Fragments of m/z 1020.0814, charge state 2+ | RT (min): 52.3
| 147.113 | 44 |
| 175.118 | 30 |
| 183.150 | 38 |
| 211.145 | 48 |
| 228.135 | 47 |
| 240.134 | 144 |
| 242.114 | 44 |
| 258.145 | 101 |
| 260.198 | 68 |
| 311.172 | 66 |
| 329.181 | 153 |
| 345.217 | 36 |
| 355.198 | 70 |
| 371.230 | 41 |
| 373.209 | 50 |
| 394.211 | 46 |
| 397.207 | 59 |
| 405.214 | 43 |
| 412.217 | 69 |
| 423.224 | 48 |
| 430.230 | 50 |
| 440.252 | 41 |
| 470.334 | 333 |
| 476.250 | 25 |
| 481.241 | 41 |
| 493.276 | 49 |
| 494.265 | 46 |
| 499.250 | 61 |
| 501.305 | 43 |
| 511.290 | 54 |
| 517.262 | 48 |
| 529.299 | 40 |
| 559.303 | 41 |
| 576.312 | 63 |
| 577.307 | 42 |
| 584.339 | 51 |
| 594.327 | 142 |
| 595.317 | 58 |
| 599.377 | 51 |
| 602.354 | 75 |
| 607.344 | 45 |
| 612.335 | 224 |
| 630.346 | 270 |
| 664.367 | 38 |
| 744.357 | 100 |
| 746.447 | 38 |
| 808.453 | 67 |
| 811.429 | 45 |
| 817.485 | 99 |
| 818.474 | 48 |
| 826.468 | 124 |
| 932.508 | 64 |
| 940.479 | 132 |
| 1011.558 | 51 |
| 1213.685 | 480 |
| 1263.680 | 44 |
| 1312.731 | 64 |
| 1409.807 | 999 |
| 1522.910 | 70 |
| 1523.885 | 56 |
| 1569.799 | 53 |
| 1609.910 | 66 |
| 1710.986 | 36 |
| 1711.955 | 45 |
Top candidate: EKATSLPVPALDAFEPLLK
Confidence: very high
Theoretical neutral mass: 2038.1350 Da | Precursor mass error: +6.5 ppm | Matched intensity: 71% | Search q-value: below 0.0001
Marked peaks: 1409.807 -> y13, 1213.685 -> y11, 470.334 -> y4, 630.346 -> b6, 612.335 -> b6-H2O, 329.181 -> b3, 240.134 -> b2-H2O, 826.468 -> b8, 258.145 -> b2, 817.485 -> y7, 602.354 -> a6, 1522.910 -> y14, 412.217 -> b4-H2O, 260.198 -> y2, 808.453 -> b8-H2O, 311.172 -> b3-H2O, 1609.910 -> y15, 932.508 -> y8, 499.250 -> b5-H2O, 397.207 -> internal PALD, 1569.799 -> b15, 599.377 -> y5, 1011.558 -> precursor-NH3++, 430.230 -> b4, 373.209 -> internal ATSL, 517.262 -> b5, 211.145 -> internal LP, 607.344 -> y11++, 147.113 -> y1, 746.447 -> y6, 183.150 -> internal LP-CO, 1710.986 -> y16

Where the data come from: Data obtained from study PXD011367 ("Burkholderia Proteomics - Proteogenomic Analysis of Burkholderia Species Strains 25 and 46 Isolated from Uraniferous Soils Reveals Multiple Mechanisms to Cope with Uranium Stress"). The sample was sourced from Burkholderia sp. H5.7(2011). Experimental condition: strain: SRS-46; genome: SAMN08567954; material: cells; treatment: untreated (no uranium); dose: 0 µM uranium; time: 1 day; medium: 4 M medium with 0.04% yeast extract. Enzyme used for proteolysis: trypsin. Instrument of acquisition: Q Exactive.